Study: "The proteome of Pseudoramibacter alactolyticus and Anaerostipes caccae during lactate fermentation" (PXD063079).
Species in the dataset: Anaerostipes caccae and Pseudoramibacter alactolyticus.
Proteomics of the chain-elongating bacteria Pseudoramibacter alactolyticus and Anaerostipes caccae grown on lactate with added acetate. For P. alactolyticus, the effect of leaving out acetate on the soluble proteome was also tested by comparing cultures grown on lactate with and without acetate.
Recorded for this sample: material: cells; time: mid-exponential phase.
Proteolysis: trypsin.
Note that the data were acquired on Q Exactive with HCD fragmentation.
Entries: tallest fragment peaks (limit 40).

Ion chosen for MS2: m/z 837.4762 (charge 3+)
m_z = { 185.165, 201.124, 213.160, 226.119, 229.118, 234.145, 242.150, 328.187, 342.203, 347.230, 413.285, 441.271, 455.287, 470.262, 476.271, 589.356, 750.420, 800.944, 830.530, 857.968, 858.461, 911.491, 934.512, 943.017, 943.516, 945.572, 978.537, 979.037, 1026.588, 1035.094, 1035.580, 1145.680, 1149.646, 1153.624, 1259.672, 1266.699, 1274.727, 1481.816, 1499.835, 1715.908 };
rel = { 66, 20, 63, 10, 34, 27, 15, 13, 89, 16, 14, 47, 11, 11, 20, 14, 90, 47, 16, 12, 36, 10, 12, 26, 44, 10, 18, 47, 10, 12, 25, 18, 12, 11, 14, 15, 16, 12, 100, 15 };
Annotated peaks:
a2	185.165
int TV	201.124
b2	213.160
int PQ	226.119
int VE	229.118
y2	234.145
int IAG	242.150
int VEV	328.187
b3	342.203
y3	347.230
b4	441.271
y4	476.271
y5	589.356
y13^2+	750.420
y14^2+	800.944
y7	830.530
y15^2+	858.461
y17-H2O^2+	934.512
y17^2+	943.516
y8	945.572
y18^2+	979.037
y19^2+	1035.580
y10	1145.680
y11	1274.727
y13-H2O	1481.816
y13	1499.835
y15	1715.908
Matches:
1. LVEVIAGIN[Deamidated]TPQETVDKIIEISK 0.95
Modified residues: deamidation on N9
Chemical formula: C112H192N26O38
Calculated mass: 2509.3891 Da
Precursor error: +7.0 ppm
Source protein: 3-hydroxybutyryl-CoA dehydrogenase (ANACAC_00254, B0M9N2)
Protein positions: 145-167
Precursor neutral mass: 2509.407 Da
Residues whose order the peaks leave open: L1-V2, G7-I8, P11-Q12, T14-V15, K17-I18, S22-K23